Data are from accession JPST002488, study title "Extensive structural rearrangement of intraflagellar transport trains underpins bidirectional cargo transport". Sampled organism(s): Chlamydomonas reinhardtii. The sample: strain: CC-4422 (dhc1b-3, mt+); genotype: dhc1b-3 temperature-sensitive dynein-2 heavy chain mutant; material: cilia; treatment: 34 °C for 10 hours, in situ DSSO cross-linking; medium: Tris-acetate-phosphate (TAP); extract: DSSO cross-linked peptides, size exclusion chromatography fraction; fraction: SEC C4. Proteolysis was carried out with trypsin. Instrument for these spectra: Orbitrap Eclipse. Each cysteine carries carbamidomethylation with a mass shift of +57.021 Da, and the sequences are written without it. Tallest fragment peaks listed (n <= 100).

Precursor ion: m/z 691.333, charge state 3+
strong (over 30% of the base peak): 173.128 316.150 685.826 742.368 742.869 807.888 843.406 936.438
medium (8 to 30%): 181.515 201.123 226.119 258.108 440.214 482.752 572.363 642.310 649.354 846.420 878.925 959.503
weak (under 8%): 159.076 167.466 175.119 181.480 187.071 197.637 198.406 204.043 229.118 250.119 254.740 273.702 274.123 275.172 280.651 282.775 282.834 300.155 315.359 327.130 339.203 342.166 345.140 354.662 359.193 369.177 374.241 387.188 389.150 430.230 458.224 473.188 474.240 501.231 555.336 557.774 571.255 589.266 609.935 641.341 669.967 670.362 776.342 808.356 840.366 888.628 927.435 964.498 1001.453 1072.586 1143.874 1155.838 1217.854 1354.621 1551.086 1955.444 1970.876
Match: SLDAAMLSGFDNYDQIRR
ID confidence: 99%
Other contenders: none
Mods: none | Formula: C88H138N26O30S | Backbone bonds with an ion: 10 of 17 | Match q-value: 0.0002 | Protein's organism: Chlamydomonas reinhardtii | Neutral mass: 2070.977 Da
Explained peaks: int(DA-28) at 159.08; a2 at 173.13; y1 at 175.12; int(DA) at 187.07; b2 at 201.12; int(LD) at 229.12; int(DAA) at 258.11; int(AAM) at 274.12; int(LDA) at 300.16; b3 at 316.15; a4 at 359.19; b4-18 at 369.18; b4 at 387.19; int(DAAM) at 389.15; a5 at 430.23; b5-18 at 440.21; b5 at 458.22; y7-17^2 at 474.24; y7^2 at 482.75; y4-17 at 555.34; b6-18 at 571.26; y4 at 572.36; b6 at 589.27; y10^2 at 642.31; y5-17 at 670.36; y11^2 at 685.83; y12^2 at 742.37; y12^2 isotope at 742.87; y13^2 at 807.89; y14^2 at 843.41; y15^2 at 878.93; y16-18^2 at 927.44; y16^2 at 936.44; y7 at 964.50